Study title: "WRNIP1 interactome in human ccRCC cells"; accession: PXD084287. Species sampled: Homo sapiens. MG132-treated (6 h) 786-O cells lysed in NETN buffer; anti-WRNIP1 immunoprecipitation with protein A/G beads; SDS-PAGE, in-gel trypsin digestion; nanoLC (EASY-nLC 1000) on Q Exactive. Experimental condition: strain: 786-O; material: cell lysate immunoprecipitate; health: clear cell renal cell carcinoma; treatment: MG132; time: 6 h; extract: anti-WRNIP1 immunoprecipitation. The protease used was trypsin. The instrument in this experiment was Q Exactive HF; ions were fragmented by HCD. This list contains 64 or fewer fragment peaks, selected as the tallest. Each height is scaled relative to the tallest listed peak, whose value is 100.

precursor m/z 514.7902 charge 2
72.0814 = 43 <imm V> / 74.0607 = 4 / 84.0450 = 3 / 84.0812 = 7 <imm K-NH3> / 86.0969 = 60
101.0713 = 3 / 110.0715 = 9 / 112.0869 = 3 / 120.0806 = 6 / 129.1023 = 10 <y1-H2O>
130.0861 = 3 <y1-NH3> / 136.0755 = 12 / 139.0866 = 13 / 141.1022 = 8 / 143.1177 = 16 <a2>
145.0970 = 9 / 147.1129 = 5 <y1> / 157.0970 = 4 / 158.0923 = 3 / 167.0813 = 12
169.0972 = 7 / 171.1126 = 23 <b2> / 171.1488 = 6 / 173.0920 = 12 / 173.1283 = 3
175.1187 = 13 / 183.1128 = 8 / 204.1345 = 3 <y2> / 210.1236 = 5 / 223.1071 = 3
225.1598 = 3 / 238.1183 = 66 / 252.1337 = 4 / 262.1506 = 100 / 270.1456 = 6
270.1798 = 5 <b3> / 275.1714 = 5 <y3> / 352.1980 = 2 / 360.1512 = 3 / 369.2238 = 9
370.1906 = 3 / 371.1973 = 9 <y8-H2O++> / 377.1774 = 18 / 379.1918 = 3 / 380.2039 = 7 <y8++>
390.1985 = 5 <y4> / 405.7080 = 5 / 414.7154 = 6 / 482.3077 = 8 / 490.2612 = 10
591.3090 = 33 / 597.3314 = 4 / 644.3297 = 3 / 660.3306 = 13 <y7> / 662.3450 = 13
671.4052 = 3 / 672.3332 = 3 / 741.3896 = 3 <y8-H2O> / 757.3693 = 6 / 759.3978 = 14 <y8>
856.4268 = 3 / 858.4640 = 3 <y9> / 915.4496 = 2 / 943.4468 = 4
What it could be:
1. VAVVGNVDAGK, probability 0.99
Explained intensity: 25%; Backbone bonds with an ion: 7 of 10; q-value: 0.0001; Source protein: GTP-binding protein 1 (GTPBP1, O00178); Location: 163-173; Protein's organism: Homo sapiens; Neutral mass: 1027.566 Da
Further peaks fit a co-eluting peptide: TAVC(+57.02)DIPPR [z=2] - b2 173.0920, y1 175.1187, y3 369.2238, y4 482.3077, y5 597.3314, y6 757.3693